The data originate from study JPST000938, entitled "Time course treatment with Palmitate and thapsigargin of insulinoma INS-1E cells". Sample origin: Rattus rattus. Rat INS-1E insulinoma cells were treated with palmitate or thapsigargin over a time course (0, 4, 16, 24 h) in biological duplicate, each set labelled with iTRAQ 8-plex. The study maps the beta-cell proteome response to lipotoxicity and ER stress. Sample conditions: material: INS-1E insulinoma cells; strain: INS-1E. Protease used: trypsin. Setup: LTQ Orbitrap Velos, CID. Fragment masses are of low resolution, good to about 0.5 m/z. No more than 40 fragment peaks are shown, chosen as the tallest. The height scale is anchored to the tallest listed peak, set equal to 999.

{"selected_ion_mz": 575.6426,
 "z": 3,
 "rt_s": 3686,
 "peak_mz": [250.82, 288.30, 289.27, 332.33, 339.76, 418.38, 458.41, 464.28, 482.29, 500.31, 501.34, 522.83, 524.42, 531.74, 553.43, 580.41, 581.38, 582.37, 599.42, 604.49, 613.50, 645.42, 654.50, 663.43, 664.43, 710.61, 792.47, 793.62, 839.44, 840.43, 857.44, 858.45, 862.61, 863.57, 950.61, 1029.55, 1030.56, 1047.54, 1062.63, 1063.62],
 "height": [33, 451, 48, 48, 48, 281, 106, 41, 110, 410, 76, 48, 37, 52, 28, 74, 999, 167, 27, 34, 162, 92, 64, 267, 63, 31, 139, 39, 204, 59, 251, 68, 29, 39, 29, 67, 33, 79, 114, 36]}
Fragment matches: 288.30: y2 | 500.31: y4 | 250.82: y4(2+) | 663.43: y5 | 332.33: y5(2+) | 792.47: y6 | 863.57: y7 | 950.61: y8 | 1047.54: y9 | 524.42: y9(2+) | 654.50: y11(2+) | 418.38: b1 | 581.38: b2 | 862.61: b5 | 1062.63: b7 | 613.50: b8(2+) | 482.29: y4-H2O | 1029.55: y9-H2O | 458.41: b6-H2O(2+) | 522.83: b7-H2O(2+) | 604.49: b8-H2O(2+) | 710.61: b10-H2O(2+) | 553.43: a2 | 645.42: y5-H2O or y11-H2O(2+) | 501.34: y4+i | 582.37: b2+i | 664.43: y5+i | 793.62: y6+i | 1063.62: b7+i
Likeliest peptide: [iTRAQ8plex]-LYPPSAEYPDLR
How sure: almost certain
Mods: an iTRAQ 8-plex tag on the N-terminus
Molecular formula: C73[13C]7H121N18[15N]O23
Cleavages seen: 9 of 11
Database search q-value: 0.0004
From protein: Creatine kinase U-type, mitochondrial (Ckmt1, P25809)
Observed mass: 1723.906 Da